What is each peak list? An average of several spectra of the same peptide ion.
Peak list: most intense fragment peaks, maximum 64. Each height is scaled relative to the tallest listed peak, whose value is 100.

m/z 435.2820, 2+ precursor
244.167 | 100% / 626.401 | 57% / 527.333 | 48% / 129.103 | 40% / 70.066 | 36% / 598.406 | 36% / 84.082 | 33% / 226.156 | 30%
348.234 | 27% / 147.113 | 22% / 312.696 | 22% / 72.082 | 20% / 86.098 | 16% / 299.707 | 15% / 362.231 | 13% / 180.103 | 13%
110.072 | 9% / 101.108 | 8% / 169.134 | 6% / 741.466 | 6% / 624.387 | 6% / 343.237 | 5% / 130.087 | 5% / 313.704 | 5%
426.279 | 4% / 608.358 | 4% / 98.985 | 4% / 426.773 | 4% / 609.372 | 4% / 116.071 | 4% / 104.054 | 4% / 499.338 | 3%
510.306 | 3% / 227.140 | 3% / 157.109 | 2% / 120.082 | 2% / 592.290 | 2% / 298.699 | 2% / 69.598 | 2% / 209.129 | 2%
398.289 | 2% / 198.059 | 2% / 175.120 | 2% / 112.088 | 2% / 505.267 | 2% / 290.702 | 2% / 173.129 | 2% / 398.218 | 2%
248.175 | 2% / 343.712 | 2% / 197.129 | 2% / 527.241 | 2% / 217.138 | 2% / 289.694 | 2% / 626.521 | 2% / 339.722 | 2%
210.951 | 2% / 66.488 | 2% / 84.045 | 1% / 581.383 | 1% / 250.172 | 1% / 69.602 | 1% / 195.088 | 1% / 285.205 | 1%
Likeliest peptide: RKIEVPK
Confidence: 0.98
Other candidates: none found
PTMs: none
Matched intensity: 76%
Species: Escherichia coli
Peaks accounted for:
70.066: immonium P
72.082: immonium V
84.045: immonium E-H2O
84.082: immonium K-NH3
86.098: immonium L/I
101.108: immonium K
112.088: immonium R-NH3
129.103: y1-H2O
130.087: y1-NH3
147.113: y1
169.134: internal VP-CO
197.129: internal VP
226.156: y2-H2O
227.140: y2-NH3
244.167: y2
285.205: b2
313.704: b5(2+)
343.237: y3
362.231: b6(2+)
398.289: b3
426.279: parent-H2O(2+)
426.773: parent-NH3(2+)
499.338: a4
510.306: b4-NH3
527.333: b4
598.406: a5
609.372: b5-NH3
626.401: b5

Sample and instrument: Sample: Escherichia coli. Dissociation method: HCD.